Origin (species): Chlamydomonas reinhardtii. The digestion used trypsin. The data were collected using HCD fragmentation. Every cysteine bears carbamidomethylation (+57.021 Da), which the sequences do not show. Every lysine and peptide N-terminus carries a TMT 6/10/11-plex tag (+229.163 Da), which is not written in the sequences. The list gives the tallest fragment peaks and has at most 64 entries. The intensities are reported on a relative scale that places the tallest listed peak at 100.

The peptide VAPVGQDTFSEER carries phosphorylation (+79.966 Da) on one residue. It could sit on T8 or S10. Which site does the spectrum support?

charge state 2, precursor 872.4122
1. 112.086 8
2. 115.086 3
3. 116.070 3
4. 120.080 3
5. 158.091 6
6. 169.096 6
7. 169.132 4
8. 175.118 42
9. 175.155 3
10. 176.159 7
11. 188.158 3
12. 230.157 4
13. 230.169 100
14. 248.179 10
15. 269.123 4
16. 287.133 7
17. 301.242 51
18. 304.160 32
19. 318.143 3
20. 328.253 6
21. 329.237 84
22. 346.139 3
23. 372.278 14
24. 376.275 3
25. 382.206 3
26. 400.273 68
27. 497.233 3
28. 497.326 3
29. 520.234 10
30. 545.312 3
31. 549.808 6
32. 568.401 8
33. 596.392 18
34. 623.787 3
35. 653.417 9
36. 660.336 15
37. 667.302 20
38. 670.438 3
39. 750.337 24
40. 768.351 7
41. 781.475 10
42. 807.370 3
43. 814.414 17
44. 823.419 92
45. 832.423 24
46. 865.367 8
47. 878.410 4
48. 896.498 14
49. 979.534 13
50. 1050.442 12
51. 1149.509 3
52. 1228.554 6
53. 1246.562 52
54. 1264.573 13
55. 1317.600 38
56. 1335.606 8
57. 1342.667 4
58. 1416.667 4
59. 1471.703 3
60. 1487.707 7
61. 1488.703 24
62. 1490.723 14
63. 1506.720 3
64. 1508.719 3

Take y4 at 520.234 and y5 at 667.302: this evidence fits T8 and not S10. VAPVGQDT[Phospho]FSEER, modified at T8.

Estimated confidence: 99%
Annotated peaks:
175.12 → y1
304.16 → y2
520.23 → y4
667.30 → y5
329.24 → b1
400.27 → b2
497.33 → b3
596.39 → b4
653.42 → b5
781.48 → b6
896.50 → b7
158.09 → y1-NH3
287.13 → y2-NH3
750.34 → y6-H3PO4
865.37 → y7-H3PO4
1050.44 → y9-H3PO4
1149.51 → y10-H3PO4
1246.56 → y11-H3PO4
623.79 → y11-H3PO4^2
1317.60 → y12-H3PO4
979.53 → b8-H3PO4
1342.67 → b11-H3PO4
301.24 → a1
372.28 → a2
568.40 → a4
823.42 → precursor-H3PO4^2
169.10 → int(AP)
382.21 → int(PVGQ)
497.23 → int(PVGQD)
112.09 → immonium R-NH3
120.08 → immonium F
230.17 → whole tag